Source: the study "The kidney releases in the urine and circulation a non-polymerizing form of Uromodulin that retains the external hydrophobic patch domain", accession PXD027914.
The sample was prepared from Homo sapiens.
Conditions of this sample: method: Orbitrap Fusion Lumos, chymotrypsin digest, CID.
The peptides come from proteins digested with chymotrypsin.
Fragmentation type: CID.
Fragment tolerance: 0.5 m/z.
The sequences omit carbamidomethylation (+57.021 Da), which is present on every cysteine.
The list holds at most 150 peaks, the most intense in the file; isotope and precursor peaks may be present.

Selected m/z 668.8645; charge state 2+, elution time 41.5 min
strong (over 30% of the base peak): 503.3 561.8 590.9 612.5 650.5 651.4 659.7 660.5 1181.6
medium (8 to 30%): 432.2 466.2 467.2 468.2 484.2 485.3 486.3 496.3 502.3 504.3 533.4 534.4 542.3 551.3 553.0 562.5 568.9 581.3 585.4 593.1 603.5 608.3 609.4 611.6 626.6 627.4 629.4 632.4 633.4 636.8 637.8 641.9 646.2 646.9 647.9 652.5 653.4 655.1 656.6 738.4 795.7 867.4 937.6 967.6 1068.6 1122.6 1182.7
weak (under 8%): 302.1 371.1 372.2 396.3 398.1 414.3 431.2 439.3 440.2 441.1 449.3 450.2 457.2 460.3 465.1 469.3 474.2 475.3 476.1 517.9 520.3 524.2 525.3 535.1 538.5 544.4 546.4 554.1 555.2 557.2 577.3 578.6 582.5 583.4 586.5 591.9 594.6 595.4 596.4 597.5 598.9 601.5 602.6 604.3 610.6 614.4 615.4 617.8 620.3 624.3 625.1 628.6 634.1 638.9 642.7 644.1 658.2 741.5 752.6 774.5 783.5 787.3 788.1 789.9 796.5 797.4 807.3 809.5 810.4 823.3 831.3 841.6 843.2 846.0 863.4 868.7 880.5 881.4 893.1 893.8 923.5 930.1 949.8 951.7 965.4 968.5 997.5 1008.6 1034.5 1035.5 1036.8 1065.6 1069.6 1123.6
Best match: ITGPTEEIRALH (prob. 99%)
Formula: C58H97N17O19; Precursor error: -0.2 ppm; Share of listed intensity explained: 29%; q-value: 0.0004; Source protein: Napsin-A (NAPSA, O96009); Residues: 289-300; Protein's organism: Homo sapiens; Cleavage: one end was not made by the enzyme
Matched peaks:
m/z 496.3: y4
m/z 533.4: y9++
m/z 561.8: y10++
m/z 581.3: b6-H2O
m/z 609.4: y5
m/z 610.6: y5 isotope
m/z 612.5: y11++
m/z 659.7: prec-H2O++
m/z 738.4: y6
m/z 841.6: b8
m/z 867.4: y7
m/z 997.5: b9
m/z 1065.6: y9
m/z 1068.6: b10
m/z 1069.6: b10 isotope
m/z 1122.6: y10
m/z 1123.6: y10 isotope
m/z 1181.6: b11
m/z 1182.7: b11 isotope